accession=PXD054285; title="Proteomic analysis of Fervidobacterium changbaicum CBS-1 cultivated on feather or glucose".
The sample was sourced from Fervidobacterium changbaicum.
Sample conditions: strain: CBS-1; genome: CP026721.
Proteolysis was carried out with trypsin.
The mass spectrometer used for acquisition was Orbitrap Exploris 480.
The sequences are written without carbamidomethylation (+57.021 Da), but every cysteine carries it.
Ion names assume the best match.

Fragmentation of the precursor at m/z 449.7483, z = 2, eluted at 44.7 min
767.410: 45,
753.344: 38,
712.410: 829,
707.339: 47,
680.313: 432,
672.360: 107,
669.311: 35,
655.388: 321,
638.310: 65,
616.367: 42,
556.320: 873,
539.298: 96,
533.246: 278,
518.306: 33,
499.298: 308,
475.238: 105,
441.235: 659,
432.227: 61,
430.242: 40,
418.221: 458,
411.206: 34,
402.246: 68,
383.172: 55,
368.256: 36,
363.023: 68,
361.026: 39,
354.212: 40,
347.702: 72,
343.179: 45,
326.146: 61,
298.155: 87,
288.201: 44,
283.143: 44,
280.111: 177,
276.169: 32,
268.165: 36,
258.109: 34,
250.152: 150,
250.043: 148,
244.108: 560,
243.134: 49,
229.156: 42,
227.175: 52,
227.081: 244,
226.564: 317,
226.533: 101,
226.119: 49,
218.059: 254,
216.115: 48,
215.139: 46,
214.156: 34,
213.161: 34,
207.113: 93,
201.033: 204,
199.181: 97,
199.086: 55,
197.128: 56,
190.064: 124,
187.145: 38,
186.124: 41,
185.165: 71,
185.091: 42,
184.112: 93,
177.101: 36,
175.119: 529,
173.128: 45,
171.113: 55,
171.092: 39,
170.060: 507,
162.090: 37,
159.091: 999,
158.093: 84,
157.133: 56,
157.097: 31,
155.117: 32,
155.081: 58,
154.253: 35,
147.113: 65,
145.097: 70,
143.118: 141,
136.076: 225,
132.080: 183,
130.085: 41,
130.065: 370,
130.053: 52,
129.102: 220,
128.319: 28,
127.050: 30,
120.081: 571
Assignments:
175.119: y1
402.246: y4
499.298: y5
250.152: y5^2
556.320: y6
655.388: y7
712.410: y8
244.108: b2
343.179: b3
158.093: y1-17
539.298: y6-17
216.115: a2
441.235: prec-17^2
129.102: internal GV-28
143.118: internal AV-28
155.081: internal GP
157.097: internal GV
171.113: internal AV
226.119: internal PGA
159.091: immonium W
Assignment: WGVGPGAVR
Match confidence: 0.99
Chemical formula: C41H63N13O10
Precursor error: -0.0 ppm
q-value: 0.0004
Source protein: 8-amino-7-ketopelargonate synthase (CBS1_05690, A0ABX5QS44)
Species: Fervidobacterium changbaicum
Observed mass: 897.482 Da